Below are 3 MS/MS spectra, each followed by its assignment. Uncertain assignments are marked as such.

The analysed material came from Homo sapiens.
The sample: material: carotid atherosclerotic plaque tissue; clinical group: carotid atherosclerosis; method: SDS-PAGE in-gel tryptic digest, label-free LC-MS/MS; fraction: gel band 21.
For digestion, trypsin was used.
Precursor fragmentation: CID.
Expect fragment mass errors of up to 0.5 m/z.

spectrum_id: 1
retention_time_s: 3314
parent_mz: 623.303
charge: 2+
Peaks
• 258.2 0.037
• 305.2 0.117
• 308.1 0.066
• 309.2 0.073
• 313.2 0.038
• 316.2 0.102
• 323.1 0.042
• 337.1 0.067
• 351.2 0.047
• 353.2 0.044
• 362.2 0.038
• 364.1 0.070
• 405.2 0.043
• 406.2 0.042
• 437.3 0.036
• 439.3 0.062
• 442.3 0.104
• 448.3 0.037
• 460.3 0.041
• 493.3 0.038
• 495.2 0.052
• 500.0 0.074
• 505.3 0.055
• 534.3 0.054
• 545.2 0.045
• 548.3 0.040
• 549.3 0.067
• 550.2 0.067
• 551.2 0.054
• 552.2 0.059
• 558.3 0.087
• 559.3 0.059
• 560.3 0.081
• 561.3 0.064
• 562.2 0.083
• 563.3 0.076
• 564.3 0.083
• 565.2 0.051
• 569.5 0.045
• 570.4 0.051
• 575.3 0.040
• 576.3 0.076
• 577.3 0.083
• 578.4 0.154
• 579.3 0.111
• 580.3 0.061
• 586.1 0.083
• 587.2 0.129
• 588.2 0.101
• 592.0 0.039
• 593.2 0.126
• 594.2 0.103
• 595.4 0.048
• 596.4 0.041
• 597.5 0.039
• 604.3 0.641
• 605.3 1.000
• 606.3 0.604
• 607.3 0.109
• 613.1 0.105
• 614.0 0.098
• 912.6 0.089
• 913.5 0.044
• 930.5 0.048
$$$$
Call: EQLTNDKTPEA, strong
Calculated mass: 1244.5885 Da
Taxon: Homo sapiens
What each peak is:
- 316.2: y3
- 586.1: b5
- 930.5: b8
- 545.2: y5
- 353.2: b3-H2O
- 258.2: b2

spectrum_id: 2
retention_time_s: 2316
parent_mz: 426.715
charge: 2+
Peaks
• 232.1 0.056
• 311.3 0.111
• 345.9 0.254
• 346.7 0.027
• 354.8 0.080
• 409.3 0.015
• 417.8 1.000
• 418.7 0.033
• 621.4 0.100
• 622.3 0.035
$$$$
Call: SSVM[Oxidation]SLGR, weak
What each peak is:
- 417.8: parent-H2O^2+
- 621.4: b6
- 232.1: y2
- 622.3: b6 iso1

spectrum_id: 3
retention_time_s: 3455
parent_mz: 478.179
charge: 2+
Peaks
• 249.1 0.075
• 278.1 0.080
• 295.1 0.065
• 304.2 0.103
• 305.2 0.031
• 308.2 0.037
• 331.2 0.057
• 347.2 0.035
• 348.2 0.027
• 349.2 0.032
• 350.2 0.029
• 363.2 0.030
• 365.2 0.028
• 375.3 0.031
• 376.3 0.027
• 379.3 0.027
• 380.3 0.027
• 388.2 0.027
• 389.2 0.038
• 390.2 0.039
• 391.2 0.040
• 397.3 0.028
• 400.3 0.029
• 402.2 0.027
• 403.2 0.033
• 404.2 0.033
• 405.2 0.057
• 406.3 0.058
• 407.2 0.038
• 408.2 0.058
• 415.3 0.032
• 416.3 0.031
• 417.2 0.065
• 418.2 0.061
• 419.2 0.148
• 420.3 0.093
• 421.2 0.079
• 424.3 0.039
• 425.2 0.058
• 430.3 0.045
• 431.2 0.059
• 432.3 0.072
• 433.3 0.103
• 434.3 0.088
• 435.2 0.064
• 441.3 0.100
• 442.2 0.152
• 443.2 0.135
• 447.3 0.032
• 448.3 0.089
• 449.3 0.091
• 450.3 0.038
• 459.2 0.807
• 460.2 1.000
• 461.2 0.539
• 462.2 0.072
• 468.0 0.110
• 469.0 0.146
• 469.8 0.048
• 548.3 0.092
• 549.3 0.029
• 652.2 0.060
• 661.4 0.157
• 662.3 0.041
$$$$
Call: [Acetyl]-M[Oxidation]AEM[Oxidation]DER, strong
Calculated mass: 954.3423 Da
Taxon: Homo sapiens
What each peak is:
- 419.2: y3
- 469.0: parent-H2O^2+
- 304.2: y2
- 548.3: y4-H2O
- 652.2: b5
- 390.2: b3
- 549.3: y4-H2O iso1